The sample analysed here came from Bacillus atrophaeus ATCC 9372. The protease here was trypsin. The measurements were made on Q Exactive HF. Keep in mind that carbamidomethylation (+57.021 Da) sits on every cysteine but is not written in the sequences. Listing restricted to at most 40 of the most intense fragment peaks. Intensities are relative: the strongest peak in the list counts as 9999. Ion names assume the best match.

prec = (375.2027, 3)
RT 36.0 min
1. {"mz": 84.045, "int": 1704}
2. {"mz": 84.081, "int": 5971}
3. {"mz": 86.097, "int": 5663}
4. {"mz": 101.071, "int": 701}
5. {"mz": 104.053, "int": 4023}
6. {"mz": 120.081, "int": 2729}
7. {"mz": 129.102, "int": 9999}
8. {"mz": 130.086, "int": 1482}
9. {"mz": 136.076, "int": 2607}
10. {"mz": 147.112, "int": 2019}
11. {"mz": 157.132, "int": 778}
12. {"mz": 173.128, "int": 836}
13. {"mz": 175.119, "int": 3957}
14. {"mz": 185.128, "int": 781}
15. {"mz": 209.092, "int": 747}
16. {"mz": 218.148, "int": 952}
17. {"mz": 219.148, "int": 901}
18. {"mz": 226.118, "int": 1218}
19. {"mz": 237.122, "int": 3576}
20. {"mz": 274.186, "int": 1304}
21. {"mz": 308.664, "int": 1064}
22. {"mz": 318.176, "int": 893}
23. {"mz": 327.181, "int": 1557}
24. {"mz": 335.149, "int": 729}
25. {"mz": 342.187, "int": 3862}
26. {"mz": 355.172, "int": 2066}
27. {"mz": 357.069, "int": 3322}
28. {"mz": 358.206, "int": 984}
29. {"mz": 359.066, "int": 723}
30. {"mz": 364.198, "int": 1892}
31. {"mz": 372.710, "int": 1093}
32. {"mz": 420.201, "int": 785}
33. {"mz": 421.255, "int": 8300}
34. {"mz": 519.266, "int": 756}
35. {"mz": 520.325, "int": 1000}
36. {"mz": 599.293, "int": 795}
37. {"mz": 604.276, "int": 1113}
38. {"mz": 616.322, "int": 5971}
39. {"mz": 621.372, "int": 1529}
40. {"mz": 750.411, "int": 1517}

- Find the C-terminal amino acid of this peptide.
  R, that is, arginine.

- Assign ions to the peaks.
  175.119 → y1+
274.186 → y2+
421.255 → y3+
520.325 → y4+
621.372 → y5+
750.411 → y6+
604.276 → b5+
84.045 → immonium E-H2O
84.081 → immonium K-NH3
104.053 → immonium M
120.081 → immonium F

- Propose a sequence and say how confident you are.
  MNKETVFVR
Estimated probability: 99%

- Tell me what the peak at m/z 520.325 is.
  The peak at m/z 520.325 comes from y4+, that is, the last 4 residues (VFVR), charge 1+.

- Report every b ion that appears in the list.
  b5.

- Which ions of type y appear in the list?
  y1, y2, y3, y4, y5 and y6.

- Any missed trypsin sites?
  Cleavage was missed after K3, for a total of 1.